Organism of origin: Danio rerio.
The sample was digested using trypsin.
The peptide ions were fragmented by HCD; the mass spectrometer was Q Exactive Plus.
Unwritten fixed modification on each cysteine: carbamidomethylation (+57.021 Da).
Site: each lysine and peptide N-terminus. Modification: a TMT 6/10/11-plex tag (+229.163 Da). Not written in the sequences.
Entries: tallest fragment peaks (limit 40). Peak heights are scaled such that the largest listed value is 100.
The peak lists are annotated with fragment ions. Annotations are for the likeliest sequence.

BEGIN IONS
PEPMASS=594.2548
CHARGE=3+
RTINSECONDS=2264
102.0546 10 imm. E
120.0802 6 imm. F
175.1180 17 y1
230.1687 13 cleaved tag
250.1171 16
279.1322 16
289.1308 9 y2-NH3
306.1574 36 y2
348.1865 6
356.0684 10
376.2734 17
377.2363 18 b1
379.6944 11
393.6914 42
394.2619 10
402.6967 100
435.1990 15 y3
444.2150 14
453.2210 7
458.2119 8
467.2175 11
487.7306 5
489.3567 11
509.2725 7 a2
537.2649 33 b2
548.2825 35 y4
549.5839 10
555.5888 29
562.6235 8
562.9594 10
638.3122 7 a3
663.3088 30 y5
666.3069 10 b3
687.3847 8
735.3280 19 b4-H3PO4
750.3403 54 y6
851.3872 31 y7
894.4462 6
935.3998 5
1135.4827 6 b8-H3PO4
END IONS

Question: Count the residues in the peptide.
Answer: 12 residues in total.

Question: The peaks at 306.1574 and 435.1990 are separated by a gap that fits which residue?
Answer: Here the gap is 129.0416, a match for glutamate (E) with its residue mass of 129.0426.

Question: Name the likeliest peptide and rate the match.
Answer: FCES(+79.97)PTSDLEMR
Match confidence: secure

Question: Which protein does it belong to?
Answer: Zinc finger protein 609a (znf609a, F1QRV8), residues 349 to 360 (other genes whose proteins hold it: 1).

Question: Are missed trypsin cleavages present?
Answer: Zero.

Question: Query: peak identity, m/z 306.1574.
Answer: That peak, m/z 306.1574, is y2: the last 2 residues (MR), charge 1+.